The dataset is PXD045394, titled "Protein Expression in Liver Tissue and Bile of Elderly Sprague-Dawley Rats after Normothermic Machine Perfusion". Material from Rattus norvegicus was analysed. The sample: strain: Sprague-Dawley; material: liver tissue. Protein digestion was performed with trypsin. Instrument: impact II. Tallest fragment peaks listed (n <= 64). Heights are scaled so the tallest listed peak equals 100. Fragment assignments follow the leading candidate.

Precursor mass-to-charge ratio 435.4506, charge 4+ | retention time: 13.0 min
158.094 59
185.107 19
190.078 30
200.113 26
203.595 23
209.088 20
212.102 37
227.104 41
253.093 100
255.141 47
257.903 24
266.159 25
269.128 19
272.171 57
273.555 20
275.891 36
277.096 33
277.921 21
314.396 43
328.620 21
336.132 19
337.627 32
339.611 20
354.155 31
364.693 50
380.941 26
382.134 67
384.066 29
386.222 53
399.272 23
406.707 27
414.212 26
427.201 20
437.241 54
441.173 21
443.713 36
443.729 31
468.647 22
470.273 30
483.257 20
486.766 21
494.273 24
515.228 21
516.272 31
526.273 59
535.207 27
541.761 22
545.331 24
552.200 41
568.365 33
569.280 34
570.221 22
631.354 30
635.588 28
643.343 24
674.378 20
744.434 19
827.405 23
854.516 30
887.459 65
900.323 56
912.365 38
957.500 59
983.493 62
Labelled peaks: y2 +PR = 272.171, y6^2+ = 364.693, y8^2+ +GT = 443.729, y9 +P = 983.493, b2 +DH = 253.093, b3 +E = 382.134, b5 +ST = 570.221, y1-NH3 = 158.094, y2-NH3 = 255.141, y4-NH3 = 526.273, y7-NH3^2+ = 406.707, y9-H2O^2+ = 483.257, b5-H2O = 552.200, internal-GPG = 212.102
Top hit: DHESTEGPGTGQDRPR (0.90)
PTMs: none; Chemical formula: C68H107N25O29; Precursor mass error: +3.8 ppm; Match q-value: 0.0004; Protein: Sterol 26-hydroxylase, mitochondrial (Cyp27a1, P17178); Residues: 40-55; Protein's organism: Rattus norvegicus; Precursor neutral mass: 1737.773 Da